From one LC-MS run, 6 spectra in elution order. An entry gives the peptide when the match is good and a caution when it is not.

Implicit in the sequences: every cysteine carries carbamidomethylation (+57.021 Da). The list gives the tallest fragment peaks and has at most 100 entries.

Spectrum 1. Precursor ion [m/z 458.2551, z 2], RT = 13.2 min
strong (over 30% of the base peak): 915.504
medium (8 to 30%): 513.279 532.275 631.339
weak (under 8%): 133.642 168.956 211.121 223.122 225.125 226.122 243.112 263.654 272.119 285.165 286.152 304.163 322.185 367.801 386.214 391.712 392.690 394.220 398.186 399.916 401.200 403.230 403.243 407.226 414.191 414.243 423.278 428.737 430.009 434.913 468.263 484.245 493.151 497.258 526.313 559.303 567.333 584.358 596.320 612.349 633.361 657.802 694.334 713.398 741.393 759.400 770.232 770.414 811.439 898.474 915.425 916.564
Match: REGLGVER (prob. 0.65) or RNLDIER (prob. 0.25)
Peak labels for the leading candidate: 304.163 [y2]; 403.230 [y3]; 759.400 [y7]; 286.152 [b2]; 513.279 [b5]; 612.349 [b6]; 741.393 [b7]; 713.398 [a7]; 915.504 [precursor]

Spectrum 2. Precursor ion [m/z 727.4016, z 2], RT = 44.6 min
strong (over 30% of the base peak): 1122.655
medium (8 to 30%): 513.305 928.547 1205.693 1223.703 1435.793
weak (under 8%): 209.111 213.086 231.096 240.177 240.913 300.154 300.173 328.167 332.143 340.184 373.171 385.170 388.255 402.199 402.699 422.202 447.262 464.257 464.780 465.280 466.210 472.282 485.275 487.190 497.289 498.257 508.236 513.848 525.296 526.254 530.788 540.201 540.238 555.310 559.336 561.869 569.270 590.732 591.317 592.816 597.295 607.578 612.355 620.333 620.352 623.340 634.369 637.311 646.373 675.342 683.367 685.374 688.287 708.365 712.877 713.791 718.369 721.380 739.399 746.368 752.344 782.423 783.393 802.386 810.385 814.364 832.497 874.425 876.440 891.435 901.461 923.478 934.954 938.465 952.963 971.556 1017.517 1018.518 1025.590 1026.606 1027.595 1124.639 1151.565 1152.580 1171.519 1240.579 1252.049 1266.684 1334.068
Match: TETPPPLASLNVSK (prob. 0.90)
Modified residues: none
Formula: C64H108N16O22
Precursor mass error: +4.3 ppm
Matched intensity: 55%
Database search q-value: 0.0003
Peak labels: 447.262 [y4]; 928.547 [y9]; 464.780 [y9²⁺]; 1025.590 [y10]; 513.305 [y10²⁺]; 1122.655 [y11]; 1223.703 [y12]; 612.355 [y12²⁺]; 231.096 [b2]; 332.143 [b3]; 526.254 [b5]; 1205.693 [y12-H2O]; 213.086 [b2-H2O]; 508.236 [b5-H2O]; 718.369 [b7-H2O]; 876.440 [b9-H2O]; 498.257 [a5]

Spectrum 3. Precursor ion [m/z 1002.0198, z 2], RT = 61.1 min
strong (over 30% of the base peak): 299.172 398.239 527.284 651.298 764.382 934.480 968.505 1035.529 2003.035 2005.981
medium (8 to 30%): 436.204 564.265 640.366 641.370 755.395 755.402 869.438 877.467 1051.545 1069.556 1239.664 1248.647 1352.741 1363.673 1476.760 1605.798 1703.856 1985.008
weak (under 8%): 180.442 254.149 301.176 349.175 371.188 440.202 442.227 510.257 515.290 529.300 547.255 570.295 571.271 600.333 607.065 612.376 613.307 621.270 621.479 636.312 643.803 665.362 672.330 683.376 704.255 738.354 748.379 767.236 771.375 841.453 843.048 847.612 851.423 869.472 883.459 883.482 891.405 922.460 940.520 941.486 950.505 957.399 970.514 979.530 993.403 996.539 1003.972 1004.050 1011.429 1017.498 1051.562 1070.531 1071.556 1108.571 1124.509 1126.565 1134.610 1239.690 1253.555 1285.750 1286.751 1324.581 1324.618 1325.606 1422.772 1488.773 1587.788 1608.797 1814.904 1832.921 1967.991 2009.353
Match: LQRELEAQRAGFGAEAEK (prob. 0.60)
Peak labels: 1035.529 [y10]; 1363.673 [y13]; 1476.760 [y14]; 1605.798 [y15]; 527.284 [b4]; 640.366 [b5]; 968.505 [b8]; 1017.498 [y10-H2O]; 1587.788 [y15-H2O]; 950.505 [b8-H2O]; 755.402 [b14-H2O²⁺]; 2003.035 [precursor]

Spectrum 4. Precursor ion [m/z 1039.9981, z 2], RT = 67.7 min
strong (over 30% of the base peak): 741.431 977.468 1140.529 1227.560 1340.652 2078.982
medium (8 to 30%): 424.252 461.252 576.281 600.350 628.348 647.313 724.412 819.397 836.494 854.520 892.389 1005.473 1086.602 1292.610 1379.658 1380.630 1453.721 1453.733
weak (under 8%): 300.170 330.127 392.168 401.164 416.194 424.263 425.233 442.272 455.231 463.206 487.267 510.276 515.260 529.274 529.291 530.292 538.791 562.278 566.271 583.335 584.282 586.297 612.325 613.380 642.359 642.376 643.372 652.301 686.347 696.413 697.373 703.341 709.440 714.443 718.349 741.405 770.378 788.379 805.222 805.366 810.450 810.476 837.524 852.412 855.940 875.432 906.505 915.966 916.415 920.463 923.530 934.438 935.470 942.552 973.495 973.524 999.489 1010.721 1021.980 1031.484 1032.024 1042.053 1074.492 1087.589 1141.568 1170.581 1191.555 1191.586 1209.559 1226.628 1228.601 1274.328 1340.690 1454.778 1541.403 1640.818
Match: IGDDLSVSTWLSDGAVAGCR (prob. 0.90)
Modified residues: only the fixed ones
Formula: C87H139N25O32S
Precursor mass error: +3.7 ppm
Matched intensity: 20%
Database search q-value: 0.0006
Peak labels: 392.168 [y3]; 463.206 [y4]; 562.278 [y5]; 805.366 [y8]; 892.389 [y9]; 1005.473 [y10]; 1191.555 [y11]; 1292.610 [y12]; 401.164 [b4]; 1074.492 [b10]; 1031.484 [precursor-NH3²⁺]; 2078.982 [precursor]

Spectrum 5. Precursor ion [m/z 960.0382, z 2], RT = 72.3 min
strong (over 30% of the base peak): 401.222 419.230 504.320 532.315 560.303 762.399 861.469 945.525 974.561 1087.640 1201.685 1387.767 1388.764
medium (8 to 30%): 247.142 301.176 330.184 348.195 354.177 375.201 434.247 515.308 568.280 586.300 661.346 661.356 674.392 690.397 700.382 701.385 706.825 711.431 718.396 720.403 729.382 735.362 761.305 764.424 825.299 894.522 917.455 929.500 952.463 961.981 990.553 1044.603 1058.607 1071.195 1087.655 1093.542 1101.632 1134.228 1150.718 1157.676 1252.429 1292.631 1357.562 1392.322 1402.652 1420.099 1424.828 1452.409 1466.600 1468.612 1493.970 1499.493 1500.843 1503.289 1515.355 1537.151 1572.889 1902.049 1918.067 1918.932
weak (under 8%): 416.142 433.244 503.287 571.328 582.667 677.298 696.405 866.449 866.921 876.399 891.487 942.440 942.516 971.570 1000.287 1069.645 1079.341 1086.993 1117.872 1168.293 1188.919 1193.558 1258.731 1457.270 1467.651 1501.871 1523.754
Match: FVTAIWNLLVTTGQEVK (prob. 0.99)
Modified residues: none
Formula: C90H143N21O25
Precursor mass error: +2.8 ppm
Matched intensity: 54%
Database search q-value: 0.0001
Peak labels: 503.287 [y4]; 560.303 [y5]; 661.356 [y6]; 762.399 [y7]; 861.469 [y8]; 974.561 [y9]; 1087.640 [y10]; 1201.685 [y11]; 1387.767 [y12]; 1500.843 [y13]; 247.142 [b2]; 348.195 [b3]; 419.230 [b4]; 532.315 [b5]; 718.396 [b6]; 945.525 [b8]; 1058.607 [b9]; 1157.676 [b10]; 1258.731 [b11]; 1069.645 [y10-H2O]; 330.184 [b3-H2O]; 401.222 [b4-H2O]; 700.382 [b6-H2O]; 504.320 [a5]; 690.397 [a6]

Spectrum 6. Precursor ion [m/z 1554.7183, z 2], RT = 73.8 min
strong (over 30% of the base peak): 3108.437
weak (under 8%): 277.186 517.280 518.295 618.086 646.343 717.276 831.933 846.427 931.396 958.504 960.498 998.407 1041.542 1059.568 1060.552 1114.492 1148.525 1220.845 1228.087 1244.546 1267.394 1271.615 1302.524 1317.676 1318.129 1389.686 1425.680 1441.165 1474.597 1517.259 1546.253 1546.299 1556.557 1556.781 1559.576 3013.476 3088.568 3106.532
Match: TQDQDENVALEACEFWLTLAEQPICK (prob. 0.60)
Peak labels: 517.280 [y4]; 958.504 [y8]; 1059.568 [y9]; 717.276 [b6]; 1114.492 [b10]; 1474.597 [b13]; 1041.542 [y9-H2O]; 3108.437 [precursor]

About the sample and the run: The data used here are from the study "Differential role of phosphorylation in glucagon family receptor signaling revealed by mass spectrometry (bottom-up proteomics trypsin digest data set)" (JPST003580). Species: Homo sapiens. Sample conditions: strain: FreeStyle 293-F; material: cells; treatment: glucagon (1-29); dose: 1 µM; time: 10 min. The proteins were cleaved with trypsin.